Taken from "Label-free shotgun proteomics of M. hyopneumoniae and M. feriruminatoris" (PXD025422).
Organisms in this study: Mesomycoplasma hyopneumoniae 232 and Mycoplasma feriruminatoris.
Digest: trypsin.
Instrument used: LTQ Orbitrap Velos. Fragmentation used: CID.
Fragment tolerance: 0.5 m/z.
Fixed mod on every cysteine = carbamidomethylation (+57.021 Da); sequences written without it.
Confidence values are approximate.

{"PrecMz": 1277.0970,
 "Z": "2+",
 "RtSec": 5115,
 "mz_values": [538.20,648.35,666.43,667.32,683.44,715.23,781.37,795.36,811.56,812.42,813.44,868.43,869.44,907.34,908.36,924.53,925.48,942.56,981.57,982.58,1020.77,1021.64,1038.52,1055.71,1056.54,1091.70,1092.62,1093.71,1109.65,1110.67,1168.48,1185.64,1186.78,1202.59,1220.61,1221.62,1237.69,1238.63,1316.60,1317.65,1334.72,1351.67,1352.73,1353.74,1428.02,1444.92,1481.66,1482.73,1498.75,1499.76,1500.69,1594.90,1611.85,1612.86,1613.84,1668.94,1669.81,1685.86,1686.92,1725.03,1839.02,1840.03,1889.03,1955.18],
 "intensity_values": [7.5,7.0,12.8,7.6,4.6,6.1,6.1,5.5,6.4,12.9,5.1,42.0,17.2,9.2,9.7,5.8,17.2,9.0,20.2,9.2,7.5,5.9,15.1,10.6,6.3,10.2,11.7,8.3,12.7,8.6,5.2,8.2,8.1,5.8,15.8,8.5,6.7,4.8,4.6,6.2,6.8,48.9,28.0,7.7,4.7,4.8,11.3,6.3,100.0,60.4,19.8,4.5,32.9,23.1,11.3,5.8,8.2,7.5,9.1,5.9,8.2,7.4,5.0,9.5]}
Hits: {"LENQDDNLIFNQQISDQFDEK": "confident"}
PTMs: none; Calculated mass: 2552.1667 Da; Mass error: +5.0 ppm; Bond coverage: 12 of 20; Protein match: Uncharacterized protein (mhp487, Q600G8); Position in protein: 225-245; Species: Mesomycoplasma hyopneumoniae; Observed mass: 2552.179 Da; Stretches of unproven order: L1-D6, F18-K21
Peaks accounted for: y4 (538.20), y5-H2O (648.35), y5 (666.43), b6 (715.23), y6 (781.37), b7-H2O (811.56), b7-NH3 (812.42), b7-NH3+i (813.44), y7 (868.43), y7+i (869.44), b8-H2O (924.53), b8-NH3 (925.48), b8 (942.56), y8 (981.57), y8+i (982.58), b9-NH3 (1038.52), b9 (1055.71), b9+i (1056.54), y9-NH3 (1092.62), y9-NH3+i (1093.71), y9 (1109.65), y9+i (1110.67), b10-NH3 (1185.64), b10 (1202.59), y10-NH3 or y20²⁺ (1220.61), y10 (1237.69), y10+i (1238.63), b11 (1316.60), y11-NH3 (1334.72), y11 (1351.67), y11+i (1352.73), b12 (1444.92), y12-NH3 (1481.66), y12-NH3+i (1482.73), y12 (1498.75), y12+i (1499.76), y13-NH3 (1594.90), y13 (1611.85), y13+i (1612.86), b14-NH3 (1668.94), b14 (1685.86), b14+i (1686.92), y14 (1725.03), y15 (1839.02), y15+i (1840.03)